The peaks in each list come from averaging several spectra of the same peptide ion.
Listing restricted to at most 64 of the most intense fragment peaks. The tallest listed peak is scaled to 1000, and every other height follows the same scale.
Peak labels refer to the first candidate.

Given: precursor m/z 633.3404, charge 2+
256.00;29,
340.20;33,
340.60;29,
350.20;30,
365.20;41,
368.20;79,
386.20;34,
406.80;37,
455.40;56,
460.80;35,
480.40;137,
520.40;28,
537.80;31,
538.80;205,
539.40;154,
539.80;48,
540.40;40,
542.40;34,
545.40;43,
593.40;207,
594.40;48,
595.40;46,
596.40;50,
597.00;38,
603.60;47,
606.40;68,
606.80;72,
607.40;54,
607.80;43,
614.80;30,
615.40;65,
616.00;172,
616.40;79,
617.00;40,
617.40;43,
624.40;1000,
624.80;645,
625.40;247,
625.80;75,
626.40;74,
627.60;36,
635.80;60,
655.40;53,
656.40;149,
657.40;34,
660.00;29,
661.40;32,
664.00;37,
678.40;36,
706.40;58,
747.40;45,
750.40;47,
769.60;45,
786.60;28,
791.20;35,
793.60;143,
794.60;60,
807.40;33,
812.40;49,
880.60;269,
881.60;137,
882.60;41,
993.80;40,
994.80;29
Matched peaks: 365.20 y3+ +FAK | 480.40 y4+ +D | 593.40 y5+ +I | 793.60 y7+ +SI | 880.60 y8+ +S | 993.80 y9+ +L | 386.20 b4+ | 786.60 b8+ | 368.20 b4-H2O+ | 455.40 b5-H2O+ | 542.40 b6-H2O+ | 655.40 b7-H2O+ | 656.40 b7-NH3+ | 769.60 b8-NH3+ | 624.40 precursor-H2O++ | 594.40 y5+ 13C | 657.40 b7-NH3+ 13C | 794.60 y7+ 13C | 881.60 y8+ 13C | 994.80 y9+ 13C
Best candidate: GNTLSSIIDFAK
Probability: 99%
Alternatives: none
Modified residues: none
Molecular formula: C56H92N14O19
Calculated monoisotopic mass: 1264.6663 Da
Cleavages seen: 6 of 11

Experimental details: Biological source: Danio rerio. Dissociation method: CID. Fragments were measured at unit resolution, so match them within 0.5 m/z.